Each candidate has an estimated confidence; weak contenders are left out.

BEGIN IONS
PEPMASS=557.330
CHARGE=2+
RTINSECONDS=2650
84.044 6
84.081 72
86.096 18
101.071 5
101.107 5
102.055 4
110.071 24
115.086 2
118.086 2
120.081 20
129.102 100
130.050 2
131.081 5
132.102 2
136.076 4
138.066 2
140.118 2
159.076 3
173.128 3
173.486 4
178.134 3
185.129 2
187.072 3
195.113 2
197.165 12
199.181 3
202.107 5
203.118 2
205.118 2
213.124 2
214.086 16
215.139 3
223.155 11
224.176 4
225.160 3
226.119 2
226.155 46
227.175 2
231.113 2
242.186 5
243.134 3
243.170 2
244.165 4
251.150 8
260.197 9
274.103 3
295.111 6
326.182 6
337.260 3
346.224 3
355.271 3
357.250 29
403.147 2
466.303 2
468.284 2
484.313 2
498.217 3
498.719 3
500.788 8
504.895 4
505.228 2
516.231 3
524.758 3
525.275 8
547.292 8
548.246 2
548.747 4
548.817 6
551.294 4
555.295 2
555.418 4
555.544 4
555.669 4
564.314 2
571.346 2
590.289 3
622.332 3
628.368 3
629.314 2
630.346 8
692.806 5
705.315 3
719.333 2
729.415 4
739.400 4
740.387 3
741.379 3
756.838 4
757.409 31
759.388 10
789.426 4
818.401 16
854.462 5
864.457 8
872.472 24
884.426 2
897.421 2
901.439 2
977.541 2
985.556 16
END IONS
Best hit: KLLESGEPKL - 99%
Modifications: none; Chemical formula: C50H88N12O16; Monoisotopic mass: 1112.6441 Da; Backbone bonds with an ion: 9 of 9; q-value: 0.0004; Protein's organism: Homo sapiens; Observed mass: 1112.645 Da
Interpreted peaks: 84.044 -> Imm-E-H2O; 84.081 -> Imm-K-NH3; 86.096 -> Imm-L/I; 101.107 -> a1; 102.055 -> Imm-E; 132.102 -> y1; 224.176 -> b2-H2O; 225.160 -> b2-NH3; 242.186 -> b2; 243.170 -> y2-NH3; 260.197 -> y2; 274.103 -> internal-ESG; 337.260 -> b3-H2O; 355.271 -> b3; 357.250 -> y3; 403.147 -> internal-ESGE; 466.303 -> b4-H2O; 468.284 -> y4-H2O; 484.313 -> b4; 548.817 -> parent-NH3++; 571.346 -> b5; 628.368 -> b6; 630.346 -> y6; 729.415 -> a7; 739.400 -> b7-H2O; 740.387 -> b7-NH3; 741.379 -> y7-H2O; 757.409 -> b7; 759.388 -> y7; 854.462 -> b8; 872.472 -> y8; 985.556 -> y9
Likely also present: HILEAPQHGL/2 at m/z 557.80, with 251.150 -> b2; 326.182 -> y3; 551.294 -> y5; 564.314 -> b5; 622.332 -> y6; 789.426 -> b7; 864.457 -> y8; 977.541 -> y9

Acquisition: organism=Homo sapiens. Sample details: run type: fraction series; strain: SK-N-MC expressing HLA-A*02:01; material: cells; health: Ewing sarcoma; treatment: interferon gamma; dose: 100 IU/mL; time: 24 h; extract: HLA class I peptides (bb7.2 immunoprecipitation); fraction: 7. Undigested sample; no protease applied. The peptide ions were fragmented by HCD; the mass spectrometer was Orbitrap Fusion.